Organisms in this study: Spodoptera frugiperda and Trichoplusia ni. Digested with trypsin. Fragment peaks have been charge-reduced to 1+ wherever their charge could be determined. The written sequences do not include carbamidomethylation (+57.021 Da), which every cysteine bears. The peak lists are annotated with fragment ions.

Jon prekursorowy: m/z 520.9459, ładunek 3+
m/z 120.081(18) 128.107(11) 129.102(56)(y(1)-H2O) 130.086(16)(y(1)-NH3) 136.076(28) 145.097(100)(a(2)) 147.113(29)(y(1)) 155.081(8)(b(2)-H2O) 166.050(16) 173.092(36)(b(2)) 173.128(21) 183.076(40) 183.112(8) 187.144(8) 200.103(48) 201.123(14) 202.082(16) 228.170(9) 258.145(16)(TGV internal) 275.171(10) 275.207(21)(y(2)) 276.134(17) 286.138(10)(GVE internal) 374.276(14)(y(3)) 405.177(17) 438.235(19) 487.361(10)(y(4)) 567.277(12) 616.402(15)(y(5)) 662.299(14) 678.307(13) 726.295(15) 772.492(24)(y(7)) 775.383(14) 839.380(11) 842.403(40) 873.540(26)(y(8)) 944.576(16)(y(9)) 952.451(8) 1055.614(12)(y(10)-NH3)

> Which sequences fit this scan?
{"TANSDQATGVEIVKK": "99%"}

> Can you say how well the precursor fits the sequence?
From the calculated m/z, 520.9458, an error of +0.2 ppm follows.

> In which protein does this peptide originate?
Heat shock protein 60 (Hsp60, A0A2H1WYZ7, Spodoptera frugiperda), residues 454 to 468.

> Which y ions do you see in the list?
y1, y2, y3, y4, y5, y7, y8 and y9.

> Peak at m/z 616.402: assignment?
m/z 616.402 = y(5); the last 5 residues (EIVKK), charge 1+.